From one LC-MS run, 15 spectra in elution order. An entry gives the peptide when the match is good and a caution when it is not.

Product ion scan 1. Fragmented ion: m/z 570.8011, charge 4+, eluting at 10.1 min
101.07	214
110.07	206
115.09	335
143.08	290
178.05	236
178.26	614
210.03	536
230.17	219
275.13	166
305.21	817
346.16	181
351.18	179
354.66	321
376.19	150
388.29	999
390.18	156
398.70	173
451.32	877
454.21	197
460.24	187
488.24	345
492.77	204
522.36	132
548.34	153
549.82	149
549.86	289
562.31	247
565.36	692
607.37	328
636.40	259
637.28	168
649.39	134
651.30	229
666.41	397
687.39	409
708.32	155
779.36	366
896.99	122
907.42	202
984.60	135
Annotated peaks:
  101.07 imm Q
  110.07 imm H
  115.09 a_2
  143.08 b_2
  275.13 internal HH
  305.21 cleaved tag
  346.16 internal AHH
  351.18 b_4
  354.66 b_7++
  390.18 b_8++
  451.32 y_1
  454.21 b_9++
  460.24 a_5
  488.24 b_5
  548.34 y_2-NH3
  549.86 y_4++
  565.36 y_2
  607.37 y_5++
  649.39 y_3-NH3
  651.30 b_6
  666.41 y_3
  687.39 y_6++
  708.32 b_7
  779.36 b_8
  896.99 y_10++
  907.42 b_9
Rank 1: AAAHHYGAQC(+57.02)DK(+304.21)TNK(+304.21)
Confidence in the match: 99%
Modifications: carbamidomethylation on C10, a TMTpro tag on K12 and a TMTpro tag on K15
Elemental formula: C85[13C]14H156N26[15N]4O29S
Monoisotopic mass: 2279.1726 Da
Species: Mus musculus
Residues the ladder does not order: A3-H4

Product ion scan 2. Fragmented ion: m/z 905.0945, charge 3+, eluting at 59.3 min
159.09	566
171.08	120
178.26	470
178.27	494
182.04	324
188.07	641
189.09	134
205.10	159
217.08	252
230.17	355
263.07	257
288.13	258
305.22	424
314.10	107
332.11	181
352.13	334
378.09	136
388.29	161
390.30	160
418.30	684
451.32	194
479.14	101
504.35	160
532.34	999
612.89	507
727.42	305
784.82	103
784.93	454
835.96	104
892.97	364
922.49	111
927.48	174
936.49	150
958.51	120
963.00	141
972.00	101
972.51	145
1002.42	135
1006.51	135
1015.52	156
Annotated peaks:
  159.09 imm W
  171.08 internal ST-H2O
  189.09 internal ST
  205.10 y_1
  217.08 internal DT
  263.07 internal DM(+15.99)
  288.13 y_2-CH4SO
  305.22 cleaved tag
  314.10 internal DDT-H2O
  332.11 internal DDT
  352.13 y_2
  378.09 internal DDM(+15.99)
  390.30 a_1
  418.30 b_1
  479.14 internal TDDM(+15.99)
  504.35 a_2
  532.34 b_2
  612.89 b_5++
  727.42 b_7++
  784.93 b_8++
  892.97 b_10++
  922.49 internal PYK(+304.21)ND
  927.48 b_11-H2O++
  936.49 b_11++
  963.00 b_12-H2O++
  972.00 b_12++
  1006.51 b_13-H2O++
  1015.52 b_13++
Rank 1: (+304.21)-LNPYK(+304.21)NDDTDSASTDDM(+15.99)W via the M+1 peak
Confidence in the match: 99%
Modifications: a TMTpro tag on the N-terminus, a TMTpro tag on K5 and oxidation on M17
Elemental formula: C103[13C]14H176N24[15N]4O43S
Monoisotopic mass: 2711.2518 Da
Species: Mus musculus
Residues the ladder does not order: P3-K5, N6-D7, T9-D10, T14-D16

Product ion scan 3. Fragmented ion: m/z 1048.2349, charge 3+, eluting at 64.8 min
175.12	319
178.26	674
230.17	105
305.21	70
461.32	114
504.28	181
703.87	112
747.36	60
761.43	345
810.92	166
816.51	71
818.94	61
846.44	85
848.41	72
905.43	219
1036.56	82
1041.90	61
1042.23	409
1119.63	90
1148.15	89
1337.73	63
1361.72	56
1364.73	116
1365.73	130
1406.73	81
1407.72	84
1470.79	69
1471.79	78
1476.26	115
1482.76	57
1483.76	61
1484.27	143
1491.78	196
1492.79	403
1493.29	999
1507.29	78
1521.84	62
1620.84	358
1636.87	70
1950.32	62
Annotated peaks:
  175.12 y_1
  305.21 cleaved tag
  461.32 b_1
  504.28 y_4
  703.87 b_9++
  747.36 y_6
  761.43 y_11++
  810.92 b_11++
  816.51 b_4
  818.94 y_12++
  846.44 b_12++
  848.41 y_7
  905.43 y_8
  1041.90 p-H2O+++
  1042.23 p-NH3+++
  1337.73 y_9
  1406.73 b_9
  1407.72 b_9 13C
  1484.27 b_21++
  1521.84 y_11
  1620.84 b_11
  1636.87 y_12
Rank 1: (+304.21)-RQVQSLTC(+57.02)EVDALK(+304.21)GTNESLER via the M+1 peak
Confidence in the match: 99%
Modifications: a TMTpro tag on the N-terminus, carbamidomethylation on C8 and a TMTpro tag on K14
Elemental formula: C119[13C]14H227N35[15N]4O45S
Monoisotopic mass: 3140.6745 Da
Species: Mus musculus
Residues the ladder does not order: Q2-Q4, S5-E9, N17-E18, S19-E21

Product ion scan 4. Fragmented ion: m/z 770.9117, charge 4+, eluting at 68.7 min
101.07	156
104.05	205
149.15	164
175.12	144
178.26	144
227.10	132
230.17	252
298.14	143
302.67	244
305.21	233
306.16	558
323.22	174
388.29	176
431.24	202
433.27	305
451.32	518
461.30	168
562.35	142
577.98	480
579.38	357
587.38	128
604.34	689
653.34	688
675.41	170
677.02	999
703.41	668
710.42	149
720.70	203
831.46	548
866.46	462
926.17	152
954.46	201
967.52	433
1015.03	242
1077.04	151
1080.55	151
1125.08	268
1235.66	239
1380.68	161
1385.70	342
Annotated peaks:
  101.07 imm Q
  104.05 imm M
  305.21 cleaved tag
  433.27 b_1
  451.32 y_1
  562.35 y_2-NH3
  579.38 y_2
  604.34 b_3
  675.41 a_4
  703.41 b_4
  710.42 y_3
  831.46 b_5
  967.52 y_15++
  1125.08 y_18++
Rank 1: (+304.21)-QNGVQPSMPTAAERDEILGAMQK(+304.21) via the M+1 peak
Confidence in the match: 90%
Modifications: a TMTpro tag on the N-terminus and a TMTpro tag on K23
Elemental formula: C118[13C]14H221N33[15N]4O42S2
Monoisotopic mass: 3078.6087 Da
Species: Mus musculus
Residues the ladder does not order: N2-G3, P6-M8, P9-A20

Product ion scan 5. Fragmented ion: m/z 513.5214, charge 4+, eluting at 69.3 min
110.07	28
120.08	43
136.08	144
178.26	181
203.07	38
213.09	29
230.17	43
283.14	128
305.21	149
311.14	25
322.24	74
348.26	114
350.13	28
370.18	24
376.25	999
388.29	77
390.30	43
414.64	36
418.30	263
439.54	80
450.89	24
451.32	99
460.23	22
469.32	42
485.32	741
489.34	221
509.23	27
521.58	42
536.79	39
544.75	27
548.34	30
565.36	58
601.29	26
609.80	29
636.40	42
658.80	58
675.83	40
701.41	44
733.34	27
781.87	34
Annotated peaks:
  136.08 imm Y
  305.21 cleaved tag
  390.30 a_1
  418.30 b_1
  451.32 y_1
  489.34 b_2
  548.34 y_2-NH3
  565.36 y_2
  636.40 y_3
  675.83 y_9++
  701.41 b_4
  733.34 y_10++
  781.87 y_11++
Rank 1: (+304.21)-LAPDYDALDVANK(+304.21) with a calcium ion in place of two protons (+37.947 Da); the site is not settled
Confidence in the match: 90%
Species: Mus musculus

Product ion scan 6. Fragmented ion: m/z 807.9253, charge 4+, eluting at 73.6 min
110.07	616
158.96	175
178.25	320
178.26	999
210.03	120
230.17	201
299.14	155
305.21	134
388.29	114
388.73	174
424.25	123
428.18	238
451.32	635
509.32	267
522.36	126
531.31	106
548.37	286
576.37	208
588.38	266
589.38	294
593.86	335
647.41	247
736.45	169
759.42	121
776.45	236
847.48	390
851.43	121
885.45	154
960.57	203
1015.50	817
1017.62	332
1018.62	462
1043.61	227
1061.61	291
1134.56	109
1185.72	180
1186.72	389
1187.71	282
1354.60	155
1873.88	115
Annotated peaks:
  110.07 imm H
  305.21 cleaved tag
  451.32 y_1
  548.37 y_2
  576.37 b_3
  647.41 b_4
  776.45 b_5
  847.48 b_6
  885.45 y_12++
  960.57 b_7
  1015.50 y_14++
  1043.61 b_8-H2O
  1061.61 b_8
  1134.56 y_16++
Rank 1: (+304.21)-VTAAEALTHPYFESLRDTEDEPK(+304.21) via the M+1 peak
Confidence in the match: 90%
Modifications: a TMTpro tag on the N-terminus and a TMTpro tag on K23
Elemental formula: C131[13C]14H225N31[15N]4O47
Monoisotopic mass: 3226.6643 Da
Species: Mus musculus
Residues the ladder does not order: V1-A3, P10-Y11, F12-E21

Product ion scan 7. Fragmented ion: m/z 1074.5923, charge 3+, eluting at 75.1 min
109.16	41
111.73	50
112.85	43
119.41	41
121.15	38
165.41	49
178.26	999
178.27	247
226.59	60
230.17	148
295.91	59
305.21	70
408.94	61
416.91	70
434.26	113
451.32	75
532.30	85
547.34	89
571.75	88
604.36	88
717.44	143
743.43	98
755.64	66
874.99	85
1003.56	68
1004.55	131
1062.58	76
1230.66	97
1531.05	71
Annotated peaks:
  305.21 cleaved tag
  434.26 b_1
  451.32 y_1
  547.34 b_2
  604.36 b_3
  717.44 b_4
  743.43 y_3
  874.99 b_11++
  1062.58 y_6
  1230.66 y_8
Rank 1: (+304.21)-ELGLPSGK(+304.21)NDEIEPAAFTYEK(+304.21) via the M+1 peak
Confidence in the match: 90%
Modifications: a TMTpro tag on the N-terminus, a TMTpro tag on K8 and a TMTpro tag on K21
Elemental formula: C127[13C]21H233N27[15N]6O45
Monoisotopic mass: 3219.7485 Da
Species: Mus musculus
Residues the ladder does not order: P5-E11, I12-E13, P14-A15, A16-T18, Y19-E20

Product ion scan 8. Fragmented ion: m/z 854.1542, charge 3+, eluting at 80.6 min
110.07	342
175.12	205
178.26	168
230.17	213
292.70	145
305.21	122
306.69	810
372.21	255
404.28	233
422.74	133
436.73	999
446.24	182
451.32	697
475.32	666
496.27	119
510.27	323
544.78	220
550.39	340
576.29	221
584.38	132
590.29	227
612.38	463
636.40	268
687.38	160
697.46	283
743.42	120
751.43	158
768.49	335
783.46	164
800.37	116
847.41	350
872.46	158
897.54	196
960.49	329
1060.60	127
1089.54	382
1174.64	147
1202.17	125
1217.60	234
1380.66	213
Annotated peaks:
  305.21 cleaved tag
  451.32 y_1
  636.40 y_3
  751.43 y_4
  783.46 b_8++
Rank 1: (+304.21)-SIEQLEK(+304.21)EMLN(+0.98)GQK(+304.21)
Confidence in the match: 65%

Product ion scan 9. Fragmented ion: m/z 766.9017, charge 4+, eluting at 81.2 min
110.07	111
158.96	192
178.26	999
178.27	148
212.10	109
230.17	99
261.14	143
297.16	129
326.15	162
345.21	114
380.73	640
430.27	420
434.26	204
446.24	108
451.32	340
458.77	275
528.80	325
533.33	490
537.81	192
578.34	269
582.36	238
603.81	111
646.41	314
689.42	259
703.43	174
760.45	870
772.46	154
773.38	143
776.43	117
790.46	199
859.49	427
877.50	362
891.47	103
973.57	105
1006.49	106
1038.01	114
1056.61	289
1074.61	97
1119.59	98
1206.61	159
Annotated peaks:
  110.07 imm H
  326.15 internal PNN
  434.26 b_1
  446.24 y_5++
  451.32 y_1
  533.33 b_2
  582.36 y_2
  603.81 y_8++
  646.41 b_3
  703.43 b_4
  772.46 b_5-H2O
  773.38 y_11-NH3++
  776.43 y_4
  790.46 b_5
  859.49 b_6-H2O
  877.50 b_6
  891.47 y_5
  1006.49 y_6
  1119.59 y_7
  1206.61 y_8
Rank 1: (+304.21)-EVLGSSLPNNWQDISLDDGHMK(+304.21) via the M+1 peak
Confidence in the match: 95%
Modifications: a TMTpro tag on the N-terminus and a TMTpro tag on K22
Elemental formula: C121[13C]14H213N31[15N]4O43S
Monoisotopic mass: 3062.5628 Da
Species: Mus musculus
Residues the ladder does not order: L7-I14, G19-H20

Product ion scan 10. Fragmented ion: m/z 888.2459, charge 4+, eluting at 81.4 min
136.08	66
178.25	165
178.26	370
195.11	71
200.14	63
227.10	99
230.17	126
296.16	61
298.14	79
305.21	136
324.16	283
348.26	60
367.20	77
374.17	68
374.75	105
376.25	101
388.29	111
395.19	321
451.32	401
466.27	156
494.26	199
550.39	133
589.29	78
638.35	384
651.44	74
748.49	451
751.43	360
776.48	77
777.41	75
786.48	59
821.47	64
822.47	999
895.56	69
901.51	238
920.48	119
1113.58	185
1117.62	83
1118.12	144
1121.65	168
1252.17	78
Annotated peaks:
  195.11 internal PP
  227.10 internal PE
  298.14 internal PEA
  305.21 cleaved tag
  324.16 internal PPE
  348.26 a_1
  374.17 internal PEF
  374.75 y_4++
  376.25 b_1
  395.19 internal APPE
  451.32 y_1
  494.26 internal PPEAV
  550.39 y_2
  638.35 b_3
  651.44 y_3
  748.49 y_4
  751.43 b_4
  786.48 internal PQQK(+304.21)
  822.47 b_5
  895.56 y_5
  901.51 b_6-H2O
  1117.62 y_14++
  1118.12 y_14++ 13C
  1121.65 y_7
Rank 1: (+304.21)-AFDLAPPEAVPQQK(+304.21)DPDPEFPTVK(+304.21) via the M+1 peak
Confidence in the match: 90%
Modifications: a TMTpro tag on the N-terminus, a TMTpro tag on K14 and a TMTpro tag on K24
Elemental formula: C145[13C]21H257N31[15N]6O47
Monoisotopic mass: 3547.9384 Da
Species: Mus musculus
Residues the ladder does not order: F2-D3, P6-V10, P11-D17, P18-E19

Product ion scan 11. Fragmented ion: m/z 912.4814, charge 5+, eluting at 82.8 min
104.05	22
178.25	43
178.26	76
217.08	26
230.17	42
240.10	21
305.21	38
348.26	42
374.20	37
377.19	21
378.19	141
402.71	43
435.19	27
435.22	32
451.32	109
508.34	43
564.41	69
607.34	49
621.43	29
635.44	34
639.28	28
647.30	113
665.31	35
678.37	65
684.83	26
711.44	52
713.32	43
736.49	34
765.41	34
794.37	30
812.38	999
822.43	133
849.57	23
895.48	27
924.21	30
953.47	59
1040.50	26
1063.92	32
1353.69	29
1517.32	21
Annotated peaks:
  104.05 imm M
  305.21 cleaved tag
  451.32 y_1
  564.41 y_2
  607.34 b_3
  635.44 y_3
  678.37 b_4
  736.49 y_4
  765.41 b_5
  822.43 b_6
  849.57 y_5
  924.21 y_19+++
  953.47 b_7
  1040.50 b_8
  1063.92 y_23+++
Rank 1: (+304.21)-SSQASGMSEQASATC(+57.02)PPRDPEQVAELK(+304.21)QELTALK(+304.21) via the M+1 peak
Confidence in the match: 80%

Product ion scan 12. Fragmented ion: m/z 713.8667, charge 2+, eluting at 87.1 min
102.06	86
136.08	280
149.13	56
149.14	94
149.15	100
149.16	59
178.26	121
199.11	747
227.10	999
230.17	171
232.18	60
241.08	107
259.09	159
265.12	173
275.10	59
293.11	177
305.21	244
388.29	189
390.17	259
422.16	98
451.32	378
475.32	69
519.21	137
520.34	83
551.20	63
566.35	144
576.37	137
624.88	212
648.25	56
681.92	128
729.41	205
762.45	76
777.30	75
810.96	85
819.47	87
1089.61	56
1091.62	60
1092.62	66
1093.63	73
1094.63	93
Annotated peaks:
  102.06 imm E
  305.21 cleaved tag
  475.32 b_2
  576.37 b_3
  762.45 b_4
  819.47 b_5
Rank 1: (+304.21)-GITWGEDTLM
Confidence in the match: 65%

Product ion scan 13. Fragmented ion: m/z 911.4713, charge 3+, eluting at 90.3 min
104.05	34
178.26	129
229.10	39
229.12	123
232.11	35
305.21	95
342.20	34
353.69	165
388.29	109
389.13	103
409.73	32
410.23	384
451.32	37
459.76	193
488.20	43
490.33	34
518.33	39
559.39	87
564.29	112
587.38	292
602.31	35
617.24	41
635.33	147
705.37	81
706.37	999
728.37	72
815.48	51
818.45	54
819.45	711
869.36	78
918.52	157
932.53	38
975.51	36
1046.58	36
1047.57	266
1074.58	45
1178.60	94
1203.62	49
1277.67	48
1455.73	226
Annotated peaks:
  104.05 imm M
  229.10 internal PM
  229.12 internal VE
  305.21 cleaved tag
  342.20 internal IVE
  389.13 internal PMC(+57.02)
  488.20 internal PMC(+57.02)V
  490.33 internal GK(+304.21)
  564.29 b_3
  587.38 internal PGK(+304.21)
  617.24 internal PMC(+57.02)VE
  635.33 b_4
  706.37 b_5
  728.37 y_10++
  815.48 internal PGK(+304.21)PM
  819.45 b_6
  869.36 y_7
  918.52 b_7
  932.53 b_13++
  975.51 internal PGK(+304.21)PMC(+57.02)
  1046.58 b_15++
  1047.57 b_8
  1178.60 b_9
  1277.67 b_10
  1455.73 y_10
Rank 1: (+304.21)-SGDAAIVEMVPGK(+304.21)PMC(+57.02)VESF
Confidence in the match: 99%
Modifications: a TMTpro tag on the N-terminus, a TMTpro tag on K13 and carbamidomethylation on C16
Elemental formula: C107[13C]14H196N24[15N]4O36S3
Monoisotopic mass: 2731.3880 Da
Species: Mus musculus
Residues the ladder does not order: S1-D3, P11-K13, P14-M15, C16-F20

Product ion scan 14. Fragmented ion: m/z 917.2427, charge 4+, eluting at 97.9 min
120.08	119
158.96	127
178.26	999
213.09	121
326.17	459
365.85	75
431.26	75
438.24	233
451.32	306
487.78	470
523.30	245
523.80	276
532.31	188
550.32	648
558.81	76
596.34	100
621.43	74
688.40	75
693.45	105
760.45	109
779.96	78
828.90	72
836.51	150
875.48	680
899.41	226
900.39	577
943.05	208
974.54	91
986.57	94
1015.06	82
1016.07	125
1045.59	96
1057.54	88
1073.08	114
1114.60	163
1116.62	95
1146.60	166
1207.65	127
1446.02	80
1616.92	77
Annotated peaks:
  326.17 internal PLD
  431.26 b_2-H2O
  451.32 y_1
  532.31 b_3-H2O
  550.32 b_3
  693.45 y_3
  760.45 b_5
  779.96 y_11++
  836.51 y_12++
  875.48 b_6
  974.54 b_7
  1015.06 y_15++
  1045.59 b_8
  1116.62 b_9
Rank 1: (+304.21)-GSTPLDVAAASVM(+15.99)DNNELALALREPDLEK(+304.21) via the M+2 peak
Confidence in the match: 70%
Other contenders: (+304.21)-GSTPLDVAAASVM(+15.99)DN(+0.98)NELALALREPDLEK(+304.21) via the M+1 peak - 10%; (+304.21)-GSTPLDVAAASVM(+15.99)DNN(+0.98)ELALALREPDLEK(+304.21) via the M+1 peak - 5%
The 1 Da shift has two readings: isotope or deamidation.
Species: Mus musculus

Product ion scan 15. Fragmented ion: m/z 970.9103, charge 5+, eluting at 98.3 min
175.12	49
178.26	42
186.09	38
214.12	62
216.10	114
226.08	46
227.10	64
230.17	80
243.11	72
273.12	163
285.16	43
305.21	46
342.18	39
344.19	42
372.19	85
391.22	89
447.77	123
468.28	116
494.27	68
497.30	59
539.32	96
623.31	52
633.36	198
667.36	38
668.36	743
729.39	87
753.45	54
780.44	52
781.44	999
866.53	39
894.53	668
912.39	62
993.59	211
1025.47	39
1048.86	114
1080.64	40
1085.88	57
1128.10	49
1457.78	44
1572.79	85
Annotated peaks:
  175.12 y_1
  186.09 internal QG
  214.12 internal VN
  216.10 internal SQ
  227.10 internal PE
  243.11 internal NQ
  273.12 internal SQG
  285.16 internal QGV
  305.21 cleaved tag
  342.18 internal VNQ
  372.19 internal VSQG
  468.28 b_1
  494.27 y_4
  539.32 b_2
  623.31 y_5
  668.36 b_3
  729.39 y_9++
  753.45 a_4
  781.44 b_4
  866.53 a_5
  894.53 b_5
  912.39 y_7
  993.59 b_6
  1025.47 y_8
  1048.86 y_20+++
  1080.64 b_7
  1128.10 y_13++
  1457.78 y_9
  1572.79 y_10
Rank 1: (+304.21)-YAELLVSQGVVNQPEYEEEISK(+304.21)YDK(+304.21)IC(+57.02)EEAFTR via the M+1 peak
Confidence in the match: 95%
Modifications: a TMTpro tag on the N-terminus, a TMTpro tag on K22, a TMTpro tag on K25 and carbamidomethylation on C27
Elemental formula: C198[13C]21H341N45[15N]6O69S
Monoisotopic mass: 4848.4990 Da
Species: Mus musculus
Residues the ladder does not order: Q8-Q13, P14-I20, S21-Y23, C27-E28, A30-T32

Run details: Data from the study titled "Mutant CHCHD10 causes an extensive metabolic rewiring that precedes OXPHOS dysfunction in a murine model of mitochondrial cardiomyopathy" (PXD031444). Species: Mus musculus. Experimental condition: material: heart. Peptides were generated by digestion with trypsin. Mass spectrometer Orbitrap Fusion Lumos, fragmentation HCD.